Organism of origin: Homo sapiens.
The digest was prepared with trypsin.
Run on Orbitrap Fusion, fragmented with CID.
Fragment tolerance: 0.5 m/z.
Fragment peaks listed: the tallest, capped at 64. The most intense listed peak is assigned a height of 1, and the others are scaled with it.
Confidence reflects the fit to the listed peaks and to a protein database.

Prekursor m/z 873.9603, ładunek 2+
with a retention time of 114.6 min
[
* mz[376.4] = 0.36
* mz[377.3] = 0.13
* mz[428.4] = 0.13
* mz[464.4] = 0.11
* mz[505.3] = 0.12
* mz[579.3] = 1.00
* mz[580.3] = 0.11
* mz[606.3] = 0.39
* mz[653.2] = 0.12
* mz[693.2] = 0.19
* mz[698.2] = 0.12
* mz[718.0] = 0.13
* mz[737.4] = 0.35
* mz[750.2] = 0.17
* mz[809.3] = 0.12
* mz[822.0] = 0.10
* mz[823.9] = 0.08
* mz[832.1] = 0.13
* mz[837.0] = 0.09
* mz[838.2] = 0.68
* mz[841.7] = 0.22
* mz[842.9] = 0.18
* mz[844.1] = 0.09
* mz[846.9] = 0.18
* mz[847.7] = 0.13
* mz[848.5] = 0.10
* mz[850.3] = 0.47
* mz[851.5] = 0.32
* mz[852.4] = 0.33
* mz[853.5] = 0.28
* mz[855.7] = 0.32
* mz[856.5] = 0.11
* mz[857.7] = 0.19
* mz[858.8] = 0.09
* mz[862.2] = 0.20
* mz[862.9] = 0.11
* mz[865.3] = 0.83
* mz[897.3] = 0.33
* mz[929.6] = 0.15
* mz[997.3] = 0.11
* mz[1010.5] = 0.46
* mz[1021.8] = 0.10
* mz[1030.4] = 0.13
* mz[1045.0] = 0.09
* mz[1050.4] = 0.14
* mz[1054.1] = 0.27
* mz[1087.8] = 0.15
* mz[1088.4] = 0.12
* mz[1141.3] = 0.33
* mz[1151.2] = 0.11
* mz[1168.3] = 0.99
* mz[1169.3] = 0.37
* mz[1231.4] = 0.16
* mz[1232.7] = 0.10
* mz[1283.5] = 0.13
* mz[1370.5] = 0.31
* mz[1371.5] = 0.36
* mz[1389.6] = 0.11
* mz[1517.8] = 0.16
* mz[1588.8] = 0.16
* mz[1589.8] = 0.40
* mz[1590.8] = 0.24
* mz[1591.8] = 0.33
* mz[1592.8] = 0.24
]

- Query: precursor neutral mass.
  1745.906 Da, found by subtracting 1.00728 from the m/z and multiplying the difference by 2.

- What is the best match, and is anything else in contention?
  [+229.1629]-FSDNGFLMTEK[+229.1629] (high)

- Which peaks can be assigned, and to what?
  376.4: y1 | 505.3: y2 | 606.3: y3 | 737.4: y4 | 850.3: y5 | 997.3: y6 | 1168.3: y8 | 1283.5: y9 | 1370.5: y10 | 464.4: b2 | 579.3: b3 | 693.2: b4 | 750.2: b5 | 897.3: b6 | 1010.5: b7 | 1141.3: b8 | 1371.5: b10 | 865.3: precursor-H2O++ | 580.3: b3 isotope | 1169.3: y8 isotope